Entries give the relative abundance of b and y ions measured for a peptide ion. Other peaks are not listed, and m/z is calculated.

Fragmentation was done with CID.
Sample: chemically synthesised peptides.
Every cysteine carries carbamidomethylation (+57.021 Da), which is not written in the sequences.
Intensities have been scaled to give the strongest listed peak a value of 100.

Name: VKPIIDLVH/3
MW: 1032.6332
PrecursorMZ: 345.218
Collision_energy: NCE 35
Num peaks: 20
156.077 6 y1
184.618 2 y3²⁺
219.657 1 b4²⁺
228.171 12 b2
242.132 13 y4²⁺
255.145 10 y2
276.199 33 b5²⁺
298.674 15 y5²⁺
325.223 3 b3
333.713 20 b6²⁺
368.229 20 y3
390.255 2 b7²⁺
403.742 26 y7²⁺
438.307 24 b4
439.789 2 b8²⁺
467.790 86 y8²⁺
483.256 100 y4
551.392 4 b5
596.340 4 y5
666.419 2 b6

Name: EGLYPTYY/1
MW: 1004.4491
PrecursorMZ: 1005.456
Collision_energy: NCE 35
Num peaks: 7
345.145 9 y2
463.219 2 b4
543.245 100 y4
560.271 1 b5
661.319 9 b6
706.308 17 y5
824.383 41 b7

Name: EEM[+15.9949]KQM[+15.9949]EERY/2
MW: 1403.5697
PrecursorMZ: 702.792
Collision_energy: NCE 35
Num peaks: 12
338.182 7 y2
405.162 2 b6²⁺
467.225 16 y3
573.750 19 y8²⁺
596.267 4 y4
612.255 5 b9²⁺
638.271 14 y9²⁺
662.281 100 b5
743.303 4 y5
871.361 8 y6
938.359 5 b7
999.456 2 y7

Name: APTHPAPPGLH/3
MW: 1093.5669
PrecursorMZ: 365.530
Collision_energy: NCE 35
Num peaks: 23
156.077 6 y1
163.595 2 y3²⁺
169.097 9 b2
252.632 22 b5²⁺
260.648 81 y5²⁺
269.161 2 y2
288.150 80 b6²⁺
296.166 2 y6²⁺
326.182 6 y3
336.677 19 b7²⁺
344.692 37 y7²⁺
385.203 2 b8²⁺
407.204 20 b4
413.222 5 y8²⁺
413.714 8 b9²⁺
423.235 23 y4
463.746 78 y9²⁺
470.256 11 b10²⁺
504.257 20 b5
512.272 100 y10²⁺
520.288 67 y5
575.294 22 b6
688.378 11 y7

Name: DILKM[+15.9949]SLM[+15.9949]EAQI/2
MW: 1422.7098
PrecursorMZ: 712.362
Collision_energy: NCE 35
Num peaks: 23
229.118 2 b2
260.160 5 y2
331.198 2 y3
342.202 3 b3
460.240 2 y4
470.297 2 b4
482.746 2 b8²⁺
541.765 1 y9²⁺
547.267 26 b9²⁺
582.786 53 b10²⁺
598.307 5 y10²⁺
607.276 5 y5
617.333 3 b5
646.815 100 b11²⁺
654.849 2 y11²⁺
704.365 4 b6
807.392 2 y7
817.449 9 b7
954.427 3 y8
964.484 10 b8
1082.522 3 y9
1093.527 8 b9
1164.564 29 b10

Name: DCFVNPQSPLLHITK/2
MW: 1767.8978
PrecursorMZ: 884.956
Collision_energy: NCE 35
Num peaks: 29
276.065 3 b2
361.245 5 y3
423.133 17 b3
498.303 11 y4
522.202 11 b4
567.338 6 y10²⁺
611.388 4 y5
624.359 9 y11²⁺
636.245 11 b5
673.893 6 y12²⁺
704.838 1 b12²⁺
733.297 3 b6
747.427 10 y13²⁺
761.380 1 b13²⁺
811.903 3 b14²⁺
821.524 25 y7
827.443 24 y14²⁺
861.356 5 b7
908.556 14 y8
948.388 5 b8
1036.615 2 y9
1133.668 100 y10
1158.525 3 b10
1247.711 46 y11
1271.609 8 b11
1346.779 6 y12
1408.668 4 b12
1521.752 9 b13
1622.800 2 b14

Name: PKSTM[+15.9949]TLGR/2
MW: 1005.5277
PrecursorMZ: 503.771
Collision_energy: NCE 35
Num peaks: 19
175.119 10 y1
226.155 35 b2
232.140 5 y2
281.139 1 b5²⁺
313.187 6 b3
345.224 6 y3
391.197 2 y7²⁺
414.235 2 b4
416.715 4 b8²⁺
446.272 18 y4
455.245 36 y8²⁺
561.270 4 b5
593.308 6 y5
662.318 1 b6
694.355 15 y6
775.402 5 b7
781.387 100 y7
832.423 2 b8
909.482 2 y8

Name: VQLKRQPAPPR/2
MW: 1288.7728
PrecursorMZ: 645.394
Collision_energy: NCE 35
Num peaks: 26
228.134 17 b2
272.172 5 y2
333.190 2 y6²⁺
341.218 7 b3
369.224 37 y3
411.241 4 y7²⁺
425.767 4 b7²⁺
440.262 5 y4
461.285 2 b8²⁺
469.313 1 b4
475.288 11 y8²⁺
509.811 8 b9²⁺
531.830 15 y9²⁺
537.314 75 y5
558.338 4 b10²⁺
595.859 8 y10²⁺
625.414 30 b5
665.373 39 y6
753.473 20 b6
821.474 4 y7
850.526 4 b7
921.563 100 b8
949.569 3 y8
1018.616 6 b9
1062.653 3 y9
1115.668 13 b10

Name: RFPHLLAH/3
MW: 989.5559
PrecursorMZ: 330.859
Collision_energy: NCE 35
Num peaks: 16
156.077 45 y1
227.114 21 y2
269.648 100 b4²⁺
295.674 3 y5²⁺
304.177 8 b2
326.190 4 b5²⁺
340.198 24 y3
344.200 3 y6²⁺
382.732 27 b6²⁺
401.230 21 b3
417.735 4 y7²⁺
418.250 33 b7²⁺
453.282 57 y4
538.288 36 b4
590.341 2 y5
651.373 1 b5

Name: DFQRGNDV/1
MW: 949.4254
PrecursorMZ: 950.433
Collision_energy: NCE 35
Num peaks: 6
547.262 7 b4
604.284 1 b5
688.337 2 y6
718.327 22 b6
833.354 100 b7
835.406 65 y7

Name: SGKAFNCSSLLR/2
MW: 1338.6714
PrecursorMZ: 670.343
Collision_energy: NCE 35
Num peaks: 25
273.156 9 b3
288.203 4 y2
344.193 29 b4
383.171 3 b7²⁺
401.287 4 y3
425.216 3 y7²⁺
470.203 7 b9²⁺
488.319 10 y4
491.261 23 b5
498.750 3 y8²⁺
526.745 3 b10²⁺
534.269 4 y9²⁺
575.351 26 y5
598.316 64 y10²⁺
605.304 13 b6
626.827 16 y11²⁺
735.382 49 y6
765.335 6 b7
849.425 57 y7
852.367 4 b8
939.399 3 b9
996.493 88 y8
1052.483 6 b10
1067.530 100 y9
1165.567 13 b11

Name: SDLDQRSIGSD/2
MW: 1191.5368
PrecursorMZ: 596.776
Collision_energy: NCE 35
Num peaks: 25
203.066 5 b2
221.077 8 y2
278.098 22 y3
316.150 6 b3
381.691 2 y7²⁺
391.182 7 y4
401.688 5 b7²⁺
431.177 13 b4
439.204 2 y8²⁺
458.230 5 b8²⁺
478.214 14 y5
486.741 12 b9²⁺
495.746 40 y9²⁺
530.257 35 b10²⁺
553.260 18 y10²⁺
559.236 9 b5
634.315 17 y6
715.337 17 b6
762.374 23 y7
802.369 13 b7
877.401 27 y8
915.453 100 b8
972.474 21 b9
990.485 8 y9
1059.506 2 b10